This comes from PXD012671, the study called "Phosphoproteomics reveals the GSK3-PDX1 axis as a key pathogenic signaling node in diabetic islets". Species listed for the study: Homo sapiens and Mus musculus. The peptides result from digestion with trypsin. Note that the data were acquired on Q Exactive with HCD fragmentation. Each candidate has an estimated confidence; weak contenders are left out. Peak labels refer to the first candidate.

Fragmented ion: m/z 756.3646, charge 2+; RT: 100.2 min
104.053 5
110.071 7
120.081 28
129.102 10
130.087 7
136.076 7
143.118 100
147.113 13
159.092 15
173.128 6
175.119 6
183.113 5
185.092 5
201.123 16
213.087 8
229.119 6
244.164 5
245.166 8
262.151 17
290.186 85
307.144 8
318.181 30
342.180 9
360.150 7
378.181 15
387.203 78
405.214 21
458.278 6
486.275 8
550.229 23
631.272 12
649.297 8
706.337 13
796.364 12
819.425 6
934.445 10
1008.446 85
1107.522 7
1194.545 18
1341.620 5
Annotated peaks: 147.113 = y1 +K | 307.144 = y2 +C[Carbamidomethyl] | 378.181 = y3 +A | 550.229 = y5 +GD | 649.297 = y6 +V | 796.364 = y7 +F | 1008.446 = y9 +PD | 1107.522 = y10 +V | 1194.545 = y11 +S | 1341.620 = y12 +F | 318.181 = b2 +[Carbamidomethyl]-LF | 405.214 = b3 +S | 129.102 = y1-H2O | 130.087 = y1-NH3 | 387.203 = b3-H2O | 486.275 = b4-H2O | 143.118 = a1 | 290.186 = a2 | 185.092 = internal PD-CO | 213.087 = internal PD | 631.272 = internal PDFVGD | 120.081 = Imm-F
Match: [Carbamidomethyl]-LFSVPDFVGDAC[Carbamidomethyl]K
Match confidence: 85%
Mass error: +1.3 ppm; Intensity explained: 79%; Cleavages seen: 10 of 12; Order not fixed by the main ion series: P5-D6, G9-D10